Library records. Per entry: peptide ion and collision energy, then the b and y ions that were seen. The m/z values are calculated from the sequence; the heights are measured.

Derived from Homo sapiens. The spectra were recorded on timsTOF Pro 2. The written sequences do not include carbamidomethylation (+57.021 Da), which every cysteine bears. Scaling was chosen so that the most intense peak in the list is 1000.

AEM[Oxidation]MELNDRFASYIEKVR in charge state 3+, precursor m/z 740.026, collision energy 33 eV
1411.598,54(b12)  1112.610,238(y9)  1009.495,1000(y16++)  965.541,232(y8)  935.978,611(y15++)
894.504,65(y7)  870.457,162(y14++)  835.332,59(b7)  807.472,254(y6)  805.936,762(y13++)
787.834,330(b13++)  749.394,351(y12++)  721.290,341(b6)  706.303,584(b12++)  692.373,324(y11++)
662.787,216(b11++)  644.409,503(y5)  634.859,524(y10++)  608.205,351(b5)  556.809,249(y9++)
553.734,416(b9++)  531.325,308(y4)  348.122,497(b3)

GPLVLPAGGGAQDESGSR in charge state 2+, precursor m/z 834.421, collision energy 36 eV
1188.524,747(y13)  1091.471,807(y12)  1020.434,699(y11)  648.408,120(b7)  577.371,482(b6)
480.318,1000(b5)  367.234,639(b4)  319.172,904(y3)

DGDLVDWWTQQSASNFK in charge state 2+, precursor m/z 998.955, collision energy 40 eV
1502.655,413(b13)  1497.676,109(y12)  1382.649,250(y11)  1344.585,967(b11)  1216.527,261(b10)
1196.569,598(y10)  1088.468,402(b9)  1010.490,750(y9)  987.421,609(b8)  909.442,739(y8)
801.341,750(b7)  781.384,620(y7)  653.325,598(y6)  615.262,1000(b6)  566.293,739(y5)
500.235,272(b5)  495.256,543(y4)  408.224,576(y3)  401.167,946(b4)  288.083,783(b3)

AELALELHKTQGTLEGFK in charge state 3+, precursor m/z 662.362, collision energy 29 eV
892.999,298(y16++)  879.457,1000(y8)  836.457,702(y15++)  800.938,606(y14++)  744.396,468(y13++)
694.377,479(y6)  627.335,713(b6)  623.333,734(y11++)  294.181,862(y2)

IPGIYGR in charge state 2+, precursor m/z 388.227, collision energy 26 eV
662.362,463(y6)  565.309,1000(y5)  544.313,146(b5)  508.288,183(y4)  395.204,220(y3)
268.166,99(b3)

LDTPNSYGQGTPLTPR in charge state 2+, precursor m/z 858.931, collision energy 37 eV
1134.506,1000(b11)  1089.569,359(y10)  1033.458,578(b10)  976.437,172(b9)  926.505,391(y9)
869.484,469(y8)  791.357,891(b7)  741.425,578(y7)  684.404,734(y6)  583.356,734(y5)
373.219,766(y3)  272.172,922(y2)

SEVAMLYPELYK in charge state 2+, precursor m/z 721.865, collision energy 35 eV
1226.649,55(y10)  1133.555,344(b10)  1127.581,661(y9)  1056.543,940(y8)  925.503,1000(y7)
812.419,803(y6)  794.375,224(b7)  649.356,765(y5)  631.312,317(b6)  518.228,262(b5)
387.187,814(b4)  316.150,738(b3)  310.176,333(y2)  217.082,399(b2)

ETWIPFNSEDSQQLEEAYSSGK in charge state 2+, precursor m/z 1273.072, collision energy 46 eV
1675.760,1000(b14)  1441.644,738(y13)  870.384,569(y8)  774.382,662(b6)  741.341,569(y7)
530.261,600(b4)  417.177,923(b3)  378.198,708(y4)

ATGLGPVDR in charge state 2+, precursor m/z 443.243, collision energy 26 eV
814.442,187(y8)  713.394,1000(y7)  711.367,217(b8)  656.373,234(y6)  543.289,600(y5)
497.272,238(b6)  486.267,192(y4)  400.219,183(b5)  389.214,353(y3)  290.146,157(y2)
230.114,255(b3)

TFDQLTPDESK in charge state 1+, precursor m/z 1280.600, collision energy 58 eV
1134.495,257(b10)  1032.484,533(y9)  918.420,66(b8)  917.457,158(y8)  789.399,164(y7)
706.341,303(b6)  676.315,441(y6)  575.267,1000(y5)  249.123,441(b2)

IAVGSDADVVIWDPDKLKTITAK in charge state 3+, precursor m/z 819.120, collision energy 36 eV
1415.789,201(y12)  1229.710,185(y11)  1171.634,321(y22++)  1155.123,255(b22++)  1136.115,301(y21++)
1114.683,154(y10)  1086.581,1000(y20++)  1058.070,178(y19++)  1040.562,262(b11)  1014.554,247(y18++)
957.041,235(y17++)  927.478,467(b10)  921.522,185(y16++)  902.603,39(y8)  864.009,332(y15++)
841.425,50(b16++)  828.410,158(b9)  814.475,278(y14++)  774.508,185(y7)  764.940,151(y13++)
729.341,235(b8)  708.398,251(y12++)  661.424,216(y6)  615.359,413(y11++)  614.314,124(b7)
557.845,290(y10++)  432.282,224(y4)  428.250,220(b5)  341.218,259(b4)  319.198,232(y3)
284.197,251(b3)

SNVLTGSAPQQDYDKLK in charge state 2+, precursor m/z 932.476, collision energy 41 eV
1450.717,654(y13)  1134.579,385(y9)  515.282,865(b5)  388.292,1000(y3)  202.082,500(b2)